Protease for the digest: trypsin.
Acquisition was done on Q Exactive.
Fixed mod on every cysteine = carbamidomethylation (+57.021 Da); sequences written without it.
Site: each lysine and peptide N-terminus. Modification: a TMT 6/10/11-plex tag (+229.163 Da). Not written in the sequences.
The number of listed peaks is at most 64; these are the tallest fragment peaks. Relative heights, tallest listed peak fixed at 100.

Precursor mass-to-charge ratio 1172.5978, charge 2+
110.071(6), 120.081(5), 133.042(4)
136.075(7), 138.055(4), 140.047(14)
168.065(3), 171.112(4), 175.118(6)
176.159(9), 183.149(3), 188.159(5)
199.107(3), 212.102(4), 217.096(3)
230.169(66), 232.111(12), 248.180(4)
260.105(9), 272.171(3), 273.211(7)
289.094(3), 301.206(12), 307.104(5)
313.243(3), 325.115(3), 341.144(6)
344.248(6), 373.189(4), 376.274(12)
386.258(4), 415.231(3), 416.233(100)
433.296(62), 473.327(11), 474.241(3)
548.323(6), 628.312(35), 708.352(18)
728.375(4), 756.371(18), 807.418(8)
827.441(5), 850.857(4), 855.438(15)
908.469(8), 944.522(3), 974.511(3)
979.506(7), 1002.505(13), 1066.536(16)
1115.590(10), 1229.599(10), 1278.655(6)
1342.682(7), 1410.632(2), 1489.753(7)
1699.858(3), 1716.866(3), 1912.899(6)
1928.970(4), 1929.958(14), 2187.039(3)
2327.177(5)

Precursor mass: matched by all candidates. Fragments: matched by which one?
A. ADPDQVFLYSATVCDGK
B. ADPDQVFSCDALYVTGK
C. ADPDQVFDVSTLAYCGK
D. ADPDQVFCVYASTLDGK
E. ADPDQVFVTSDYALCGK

The answer is A. The b and y ion matches total 21 for A, 13 for B, 13 for C, 13 for D and 12 for E.

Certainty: 0.99
Peak assignments: y1 376.27 | y2 433.30 | y3 548.32 | y4 708.35 | y5 807.42 | y6 908.47 | y7 979.51 | y8 1066.54 | y9 1229.60 | y10 1342.68 | y11 1489.75 | y13 1716.87 | y15 1928.97 | b1 301.21 | b2 416.23 | b4 628.31 | b5 756.37 | b6 855.44 | b7 1002.51 | b8 1115.59 | b9 1278.66 | y13-NH3 1699.86 | a1 273.21 | a5 728.38 | a6 827.44 | a7 974.51 | int(VC-CO) 232.11 | int(VC) 260.11 | int(PDQ) 341.14 | immonium F 120.08 | immonium C(cam) 133.04 | immonium Y 136.08 | whole tag 230.17